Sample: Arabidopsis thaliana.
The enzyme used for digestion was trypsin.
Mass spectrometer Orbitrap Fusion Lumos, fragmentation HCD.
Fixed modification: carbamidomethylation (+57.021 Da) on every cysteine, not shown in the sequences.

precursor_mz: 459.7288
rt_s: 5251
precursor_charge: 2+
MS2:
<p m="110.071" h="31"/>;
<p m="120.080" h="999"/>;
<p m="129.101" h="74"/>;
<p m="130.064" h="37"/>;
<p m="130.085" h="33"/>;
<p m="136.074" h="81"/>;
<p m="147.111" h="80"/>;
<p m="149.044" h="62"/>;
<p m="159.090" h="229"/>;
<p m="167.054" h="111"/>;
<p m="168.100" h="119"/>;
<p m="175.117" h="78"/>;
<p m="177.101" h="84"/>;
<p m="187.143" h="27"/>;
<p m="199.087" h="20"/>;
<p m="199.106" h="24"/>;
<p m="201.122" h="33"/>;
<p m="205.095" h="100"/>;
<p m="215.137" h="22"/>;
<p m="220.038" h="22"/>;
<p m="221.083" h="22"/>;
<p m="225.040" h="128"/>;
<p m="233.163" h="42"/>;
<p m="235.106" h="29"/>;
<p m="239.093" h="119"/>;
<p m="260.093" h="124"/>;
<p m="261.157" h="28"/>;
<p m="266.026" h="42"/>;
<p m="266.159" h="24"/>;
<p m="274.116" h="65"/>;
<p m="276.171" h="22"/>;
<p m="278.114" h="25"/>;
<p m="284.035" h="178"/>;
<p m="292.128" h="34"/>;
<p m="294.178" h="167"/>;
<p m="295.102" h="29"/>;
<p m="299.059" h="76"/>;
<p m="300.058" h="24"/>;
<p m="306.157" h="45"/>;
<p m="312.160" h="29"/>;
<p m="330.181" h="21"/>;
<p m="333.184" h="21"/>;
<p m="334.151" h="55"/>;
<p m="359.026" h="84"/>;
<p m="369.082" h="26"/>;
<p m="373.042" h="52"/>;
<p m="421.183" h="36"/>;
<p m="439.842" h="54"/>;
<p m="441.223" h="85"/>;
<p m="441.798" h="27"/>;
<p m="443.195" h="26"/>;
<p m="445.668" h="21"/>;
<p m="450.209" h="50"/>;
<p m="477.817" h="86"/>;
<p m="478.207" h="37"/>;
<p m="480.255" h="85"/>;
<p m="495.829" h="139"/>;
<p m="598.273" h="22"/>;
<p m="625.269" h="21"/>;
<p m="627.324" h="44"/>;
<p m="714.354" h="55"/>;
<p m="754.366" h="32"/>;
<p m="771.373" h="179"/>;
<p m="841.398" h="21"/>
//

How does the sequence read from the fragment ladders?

Precursor m/z 459.7288, charge 2+, neutral mass 917.443 Da.

y ions in order from the C-terminus, measured from water plus a proton (19.018):
y1 147.111: +128.093 = K
y2 294.178: +147.067 = F
y3 480.255: +186.077 = W
y4 627.324: +147.069 = F
y5 714.354: +87.030 = S
y6 771.373: +57.019 = G
MH+ exceeds the last y ion by 147.08, corresponding to F

From a start of one proton (1.007), the b ions read from the N-terminal end:
b2 205.095: +204.088 = possibly F + G (order not shown)
b3 292.128: +87.033 = S
b5 625.269: +333.141 = possibly F + W (order not shown)
Whole peptide (MH+, less water) minus the last b ion: 275.17 = possibly F + K (order not shown)

Result: FGSFWFK, 917.444 Da (calculated).

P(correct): 99%
Labelled peaks: 120.08 -> Imm-F, 129.10 -> y1-H2O, 130.09 -> y1-NH3, 147.11 -> y1, 159.09 -> Imm-W, 177.10 -> a2, 205.10 -> b2, 235.11 -> internal SF, 274.12 -> b3-H2O, 292.13 -> b3, 294.18 -> y2, 306.16 -> internal FW-CO, 334.15 -> internal FW, 421.18 -> b4-H2O, 478.21 -> internal GSFW, 480.26 -> y3, 625.27 -> b5, 627.32 -> y4, 714.35 -> y5, 771.37 -> y6